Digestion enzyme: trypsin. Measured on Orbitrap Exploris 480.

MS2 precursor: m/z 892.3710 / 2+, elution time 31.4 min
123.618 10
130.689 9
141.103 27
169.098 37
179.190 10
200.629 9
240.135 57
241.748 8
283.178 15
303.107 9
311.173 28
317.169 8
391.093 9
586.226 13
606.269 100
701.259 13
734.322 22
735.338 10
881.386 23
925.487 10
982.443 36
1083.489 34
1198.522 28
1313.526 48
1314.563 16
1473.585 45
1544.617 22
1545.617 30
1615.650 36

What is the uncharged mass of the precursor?
1782.727 Da. Working: subtract the proton mass 1.00728 from the m/z, then multiply by 2.

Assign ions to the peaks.
606.269 (y(5)), 734.322 (y(6)), 881.386 (y(7)), 982.443 (y(8)), 1083.489 (y(9)), 1198.522 (y(10)), 1473.585 (y(12)), 1544.617 (y(13)), 1615.650 (y(14)), 169.098 (b(2)), 240.135 (b(3)), 311.173 (b(4)), 586.226 (b(6)), 701.259 (b(7)), 141.103 (a(2)), 283.178 (a(4)), 391.093 (C(+57.02)DD internal), 1545.617 (y(13) isotope)

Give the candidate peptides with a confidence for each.
PAAAC(+57.02)DDTTFQPC(+57.02)SSR (high, 99%)

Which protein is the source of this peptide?
glucan 1,4-alpha-glucosidase (AO090003000321, Q2ULP9, Aspergillus oryzae), residues 285 to 300.

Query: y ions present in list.
y5, y6, y7, y8, y9, y10, y12, y13 and y14.

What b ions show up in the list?
b2, b3, b4, b6 and b7.

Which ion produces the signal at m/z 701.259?
The peak at m/z 701.259 is assigned to b(7), which represents the first 7 residues (PAAACDD), charge 1+.